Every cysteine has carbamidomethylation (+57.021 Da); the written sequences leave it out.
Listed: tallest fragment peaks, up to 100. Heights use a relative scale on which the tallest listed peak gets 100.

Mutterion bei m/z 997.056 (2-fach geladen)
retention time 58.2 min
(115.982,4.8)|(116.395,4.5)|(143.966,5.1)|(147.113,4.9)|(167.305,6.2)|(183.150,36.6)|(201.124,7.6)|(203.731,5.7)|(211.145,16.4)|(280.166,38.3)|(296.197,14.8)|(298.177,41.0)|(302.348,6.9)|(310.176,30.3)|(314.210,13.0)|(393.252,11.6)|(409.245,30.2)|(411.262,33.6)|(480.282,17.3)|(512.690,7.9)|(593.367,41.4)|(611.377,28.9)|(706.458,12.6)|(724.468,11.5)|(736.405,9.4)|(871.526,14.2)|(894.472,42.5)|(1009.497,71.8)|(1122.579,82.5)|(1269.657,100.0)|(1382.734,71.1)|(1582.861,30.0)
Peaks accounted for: 147.113 y1; 310.176 y2; 409.245 y3; 736.405 y6; 894.472 y8; 1009.497 y9; 1122.579 y10; 1269.657 y11; 1382.734 y12; 1582.861 y14; 201.124 b2; 298.177 b3; 411.262 b4; 611.377 b6; 724.468 b7; 871.526 b8; 280.166 b3-H2O; 393.252 b4-H2O; 480.282 b5-H2O; 593.367 b6-H2O; 706.458 b7-H2O; 183.150 int. PI-CO; 211.145 int. PI; 296.197 int. ISI-H2O; 314.210 int. ISI
Candidate: LSPISILFIDSANNVVYK
Match confidence: 0.99
Mods: none
Matched intensity: 95%
Backbone bonds with an ion: 12 of 17
From protein: Growth/differentiation factor 5 (GDF5, P43026)
Protein positions: 471-488
Organism: Homo sapiens
Precursor neutral mass: 1992.097 Da
Residues the ladder does not order: L1-S2, S5-I6, S11-A12, N13-V15

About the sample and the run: The sample is from Homo sapiens. Protease for the digest: trypsin. Note that fragmentation was by HCD.